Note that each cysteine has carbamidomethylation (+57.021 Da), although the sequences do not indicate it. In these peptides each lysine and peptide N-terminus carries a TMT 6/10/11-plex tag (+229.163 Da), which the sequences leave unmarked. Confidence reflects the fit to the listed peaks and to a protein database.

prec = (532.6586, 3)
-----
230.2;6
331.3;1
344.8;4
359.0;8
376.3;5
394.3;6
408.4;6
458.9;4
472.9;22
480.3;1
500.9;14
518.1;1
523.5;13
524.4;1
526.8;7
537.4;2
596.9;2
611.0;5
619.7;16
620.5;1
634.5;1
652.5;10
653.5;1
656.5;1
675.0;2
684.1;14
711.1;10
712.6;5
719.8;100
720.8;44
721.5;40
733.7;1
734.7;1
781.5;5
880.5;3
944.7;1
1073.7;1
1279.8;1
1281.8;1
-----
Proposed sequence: EKVEEFK
Probability correct: 99%
Formula: C65[13C]12H125N12[15N]3O20 | Precursor mass error: +0.0 ppm | Share of listed intensity explained: 27% | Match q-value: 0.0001 | Organism: Homo sapiens | Precursor neutral mass: 1594.954 Da
Fragment matches:
m/z 376.3: y1
m/z 523.5: y2
m/z 652.5: y3
m/z 781.5: y4
m/z 880.5: y5
m/z 619.7: y6++
m/z 359.0: b2++
m/z 408.4: b3++
m/z 944.7: b4
m/z 472.9: b4++
m/z 1073.7: b5
m/z 526.8: precursor-H2O+++
m/z 524.4: y2 isotope
m/z 653.5: y3 isotope

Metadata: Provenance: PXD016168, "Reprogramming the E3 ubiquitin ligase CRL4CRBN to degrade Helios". Material from Homo sapiens was analysed. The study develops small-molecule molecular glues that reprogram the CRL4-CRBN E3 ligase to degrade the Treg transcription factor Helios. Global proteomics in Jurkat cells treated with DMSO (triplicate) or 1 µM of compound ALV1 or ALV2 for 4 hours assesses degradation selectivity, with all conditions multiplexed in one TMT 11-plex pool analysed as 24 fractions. Sample details: run type: fraction series; strain: Jurkat; material: cells; health: T-cell acute lymphoblastic leukemia cell line; time: 4 hours; tmt channels: vehicle (DMSO) x3, ALV1 1 µM, ALV2 1 µM; fraction: 21. The proteins had been digested by trypsin. The instrument was Orbitrap Fusion Lumos, and the fragmentation method was CID. Expect fragment mass errors of up to 0.5 m/z.